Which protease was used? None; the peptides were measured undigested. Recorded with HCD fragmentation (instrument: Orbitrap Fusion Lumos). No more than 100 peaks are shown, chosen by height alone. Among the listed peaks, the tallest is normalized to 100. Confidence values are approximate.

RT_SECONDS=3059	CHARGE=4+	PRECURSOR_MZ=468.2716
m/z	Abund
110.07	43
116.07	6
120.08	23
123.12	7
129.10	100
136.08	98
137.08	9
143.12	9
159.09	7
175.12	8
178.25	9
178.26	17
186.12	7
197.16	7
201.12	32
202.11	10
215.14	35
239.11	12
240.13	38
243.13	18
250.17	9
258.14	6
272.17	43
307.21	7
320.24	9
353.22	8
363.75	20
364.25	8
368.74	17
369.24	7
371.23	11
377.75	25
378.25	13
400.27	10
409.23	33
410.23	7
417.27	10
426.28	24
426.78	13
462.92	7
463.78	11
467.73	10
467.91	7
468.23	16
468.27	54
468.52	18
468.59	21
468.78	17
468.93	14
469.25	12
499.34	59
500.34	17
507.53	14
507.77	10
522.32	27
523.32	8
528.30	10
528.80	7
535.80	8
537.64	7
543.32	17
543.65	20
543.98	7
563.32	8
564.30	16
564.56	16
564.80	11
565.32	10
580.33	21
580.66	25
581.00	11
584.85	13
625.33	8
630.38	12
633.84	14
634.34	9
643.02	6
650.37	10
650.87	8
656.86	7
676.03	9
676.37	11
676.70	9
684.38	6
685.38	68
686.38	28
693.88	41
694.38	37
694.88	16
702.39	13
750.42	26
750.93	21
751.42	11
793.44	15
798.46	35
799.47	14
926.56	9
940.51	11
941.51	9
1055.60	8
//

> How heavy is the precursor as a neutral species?
Evaluating 4 × (m/z − 1.00728) gives 1869.057 Da.

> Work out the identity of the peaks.
175.12 [y1], 272.17 [y2], 409.23 [y3], 522.32 [y4], 685.38 [y5], 798.46 [y6], 926.56 [y7], 463.78 [y7^2], 1055.60 [y8], 528.30 [y8^2], 584.85 [y9^2], 650.37 [y10^2], 693.88 [y11^2], 462.92 [y11^3], 750.42 [y12^2], 543.32 [y13^3], 243.13 [b2], 371.23 [b3], 702.39 [b6], 353.22 [b3-H2O], 684.38 [b6-H2O], 215.14 [a2], 201.12 [int(IS)], 240.13 [int(EK-H2O)], 258.14 [int(EK)], 110.07 [imm(H)], 136.08 [imm(Y)], 137.08 [imm(Y) isotope], 410.23 [y3 isotope], 523.32 [y4 isotope], 528.80 [y8^2 isotope], 543.65 [y13^3 isotope], 543.98 [y13^3 2nd isotope], 650.87 [y10^2 isotope], 686.38 [y5 isotope], 694.38 [y11^2 isotope], 694.88 [y11^2 2nd isotope], 750.93 [y12^2 isotope], 751.42 [y12^2 2nd isotope], 799.47 [y6 isotope]

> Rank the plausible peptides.
IEKISMLEKIYIHPR (confident)